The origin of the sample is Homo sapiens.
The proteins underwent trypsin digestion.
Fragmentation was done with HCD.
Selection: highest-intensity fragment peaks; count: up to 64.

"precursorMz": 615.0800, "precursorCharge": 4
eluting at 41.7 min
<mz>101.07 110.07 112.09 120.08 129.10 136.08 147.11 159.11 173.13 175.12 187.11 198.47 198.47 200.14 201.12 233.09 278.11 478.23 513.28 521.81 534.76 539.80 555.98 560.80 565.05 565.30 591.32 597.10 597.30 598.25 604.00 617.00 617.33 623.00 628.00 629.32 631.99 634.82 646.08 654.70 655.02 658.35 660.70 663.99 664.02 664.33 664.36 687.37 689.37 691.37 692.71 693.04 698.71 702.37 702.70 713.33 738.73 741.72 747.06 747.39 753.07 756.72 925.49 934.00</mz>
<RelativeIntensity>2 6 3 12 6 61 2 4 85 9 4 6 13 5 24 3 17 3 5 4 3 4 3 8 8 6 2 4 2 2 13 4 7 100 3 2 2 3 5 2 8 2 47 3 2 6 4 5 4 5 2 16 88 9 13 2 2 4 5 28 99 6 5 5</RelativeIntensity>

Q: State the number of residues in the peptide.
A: The peptide is 23 residues long.

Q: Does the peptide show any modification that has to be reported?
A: No, there is none to report.

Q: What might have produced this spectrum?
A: SLYNLGGSKRISISTSGGSFRNR (99%)

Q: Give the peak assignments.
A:
  623.00 y18+++
  753.07 y21+++
  698.71 y20+++
  173.13 a2
  136.08 imm(Y)
  660.70 y19+++
  201.12 b2
  278.11 int(YN)
  604.00 y17+++
  120.08 imm(F)
  175.12 y1
  565.05 y21++++
  565.30 y21++++ isotope
  934.00 y18++
  925.49 y18-NH3++
  691.37 y13++
  513.28 y14+++
  634.82 y12++
  478.23 b4
  112.09 imm(R-NH3)
  555.98 y15+++
  534.76 y10++
  591.32 b5